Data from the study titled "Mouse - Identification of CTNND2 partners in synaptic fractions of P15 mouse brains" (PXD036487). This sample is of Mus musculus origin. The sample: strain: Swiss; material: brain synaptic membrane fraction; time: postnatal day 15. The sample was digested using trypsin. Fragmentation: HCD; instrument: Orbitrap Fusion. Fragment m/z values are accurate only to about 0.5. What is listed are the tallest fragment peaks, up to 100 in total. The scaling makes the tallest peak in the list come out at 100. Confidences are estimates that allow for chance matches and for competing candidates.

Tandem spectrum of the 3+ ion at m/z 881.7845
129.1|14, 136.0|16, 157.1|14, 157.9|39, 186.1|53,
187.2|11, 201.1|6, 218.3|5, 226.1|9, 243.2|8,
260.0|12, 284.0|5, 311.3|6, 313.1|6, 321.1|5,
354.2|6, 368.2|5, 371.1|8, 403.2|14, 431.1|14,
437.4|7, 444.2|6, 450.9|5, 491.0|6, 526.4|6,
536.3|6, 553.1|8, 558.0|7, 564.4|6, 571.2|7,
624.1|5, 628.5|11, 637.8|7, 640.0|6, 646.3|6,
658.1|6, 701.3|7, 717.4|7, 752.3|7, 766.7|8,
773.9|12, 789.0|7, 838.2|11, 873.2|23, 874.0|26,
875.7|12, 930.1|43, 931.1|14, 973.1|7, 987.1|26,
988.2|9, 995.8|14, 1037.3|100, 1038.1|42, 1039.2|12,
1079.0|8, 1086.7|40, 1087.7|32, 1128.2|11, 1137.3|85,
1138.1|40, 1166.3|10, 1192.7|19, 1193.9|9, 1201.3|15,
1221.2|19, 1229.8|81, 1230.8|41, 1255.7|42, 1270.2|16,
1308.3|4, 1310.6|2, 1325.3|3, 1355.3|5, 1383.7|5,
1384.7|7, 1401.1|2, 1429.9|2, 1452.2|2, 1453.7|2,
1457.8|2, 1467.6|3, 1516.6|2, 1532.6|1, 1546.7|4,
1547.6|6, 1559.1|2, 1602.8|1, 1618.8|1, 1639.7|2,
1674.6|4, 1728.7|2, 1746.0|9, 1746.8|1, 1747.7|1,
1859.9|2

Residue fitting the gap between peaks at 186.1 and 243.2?
Peak-to-peak difference 57.1; matches glycine (G), residue mass 57.0.

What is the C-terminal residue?
That is lysine (K).

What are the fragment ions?
129.1 is y1-H2O, 136.0 is immonium Y, 157.9 is a2, 186.1 is b2, 201.1 is y2-NH3, 218.3 is y2, 226.1 is b3-NH3, 243.2 is b3, 354.2 is b4-NH3, 371.1 is b4, 444.2 is a5, 450.9 is y7++, 571.2 is b6, 628.5 is y10++, 658.1 is y16+++, 773.9 is y12++, 838.2 is y13++, 875.7 is precursor-H2O+++, 930.1 is y15++, 1037.3 is y17++, 1086.7 is y18++, 1128.2 is y19-H2O++, 1137.3 is y19++, 1201.3 is y20++, 1229.8 is y21++, 1255.7 is y10, 1383.7 is y11, 1546.7 is y12, 1746.0 is y14

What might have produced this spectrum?
#1 NAGQTVTIIAQYKPEEYSRFEAK (prob. 0.99)

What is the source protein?
Disks large homolog 4 (Dlg4, Q62108), residues 381 to 403.

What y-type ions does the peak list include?
y2, y7, y10, y11, y12, y13, y14, y15, y16, y17, y18, y19, y20 and y21.